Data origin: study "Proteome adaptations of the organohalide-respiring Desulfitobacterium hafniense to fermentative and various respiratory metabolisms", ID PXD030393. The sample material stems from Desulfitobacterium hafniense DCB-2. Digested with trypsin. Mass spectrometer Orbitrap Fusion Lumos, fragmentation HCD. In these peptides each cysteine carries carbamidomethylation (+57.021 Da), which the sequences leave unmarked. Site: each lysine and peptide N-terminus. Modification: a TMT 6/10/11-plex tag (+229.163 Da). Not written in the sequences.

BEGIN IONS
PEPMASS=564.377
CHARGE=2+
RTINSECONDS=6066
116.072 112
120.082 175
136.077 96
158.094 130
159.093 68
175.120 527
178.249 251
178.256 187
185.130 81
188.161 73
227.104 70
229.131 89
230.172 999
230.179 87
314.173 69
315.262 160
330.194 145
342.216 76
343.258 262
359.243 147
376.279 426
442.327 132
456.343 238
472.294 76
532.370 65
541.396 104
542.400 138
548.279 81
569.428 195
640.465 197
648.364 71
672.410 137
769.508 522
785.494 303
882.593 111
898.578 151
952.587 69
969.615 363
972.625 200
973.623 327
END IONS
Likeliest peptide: IILAELAR 90%; alternatively ILIAELAR 10%
Modifications: only the fixed ones; Intensity explained: 55%; Bonds covered: 7 of 7; Residues the ladder does not order: none
Interpreted peaks for the leading candidate:
y1 175.120
y3 359.243
y6 672.410
y7 785.494
b1 343.258
b2 456.343
b3 569.428
b4 640.465
b5 769.508
b6 882.593
y1-NH3 158.094
y2-NH3 229.131
y3-NH3 342.216
a1 315.262
int(LA) 185.130
int(LAE) 314.173
tag ion 230.172